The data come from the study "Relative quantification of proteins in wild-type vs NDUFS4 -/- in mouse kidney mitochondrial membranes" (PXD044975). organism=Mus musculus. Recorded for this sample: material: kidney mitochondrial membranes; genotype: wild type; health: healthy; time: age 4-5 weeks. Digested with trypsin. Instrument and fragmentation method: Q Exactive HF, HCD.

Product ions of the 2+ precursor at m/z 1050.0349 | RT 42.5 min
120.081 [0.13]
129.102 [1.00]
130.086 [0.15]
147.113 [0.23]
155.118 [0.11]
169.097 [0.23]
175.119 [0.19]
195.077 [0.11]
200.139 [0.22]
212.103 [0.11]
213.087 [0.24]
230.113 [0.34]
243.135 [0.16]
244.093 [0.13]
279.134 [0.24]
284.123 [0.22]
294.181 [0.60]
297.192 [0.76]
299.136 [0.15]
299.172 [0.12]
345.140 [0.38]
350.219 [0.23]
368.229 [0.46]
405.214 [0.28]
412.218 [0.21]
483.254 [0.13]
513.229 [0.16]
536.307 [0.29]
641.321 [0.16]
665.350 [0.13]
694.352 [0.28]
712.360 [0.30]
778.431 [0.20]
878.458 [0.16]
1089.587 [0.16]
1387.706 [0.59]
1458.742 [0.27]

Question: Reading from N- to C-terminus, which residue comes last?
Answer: Residue: lysine (K).

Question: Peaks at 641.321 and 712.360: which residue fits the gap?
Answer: Observed 71.039, residue mass 71.037, matched to alanine (A).

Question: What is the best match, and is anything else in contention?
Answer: {"TQDPAKAPNSPDVLEIEFK": "99%"}

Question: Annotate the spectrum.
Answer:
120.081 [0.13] Imm-F
129.102 [1.00] y1-18
130.086 [0.15] y1-17
147.113 [0.23] y1
155.118 [0.11] none
169.097 [0.23] PA internal
175.119 [0.19] none
195.077 [0.11] none
200.139 [0.22] AK internal
212.103 [0.11] b2-18
213.087 [0.24] b2-17
230.113 [0.34] b2
243.135 [0.16] LE internal
244.093 [0.13] QD internal
279.134 [0.24] none
284.123 [0.22] DPA internal
294.181 [0.60] y2
297.192 [0.76] PAK internal
299.136 [0.15] PNS internal
299.172 [0.12] none
345.140 [0.38] b3
350.219 [0.23] none
368.229 [0.46] PAKA internal
405.214 [0.28] y3-18
412.218 [0.21] DPAK internal
483.254 [0.13] none
513.229 [0.16] b5
536.307 [0.29] y4
641.321 [0.16] b6
665.350 [0.13] y5
694.352 [0.28] y12^2
712.360 [0.30] b7
778.431 [0.20] y6
878.458 [0.16] none
1089.587 [0.16] y9
1387.706 [0.59] y12
1458.742 [0.27] y13

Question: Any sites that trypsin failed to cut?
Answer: 1 missed, following K6.

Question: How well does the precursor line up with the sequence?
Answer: m/z (calc) = 1050.0364; error = -1.4 ppm.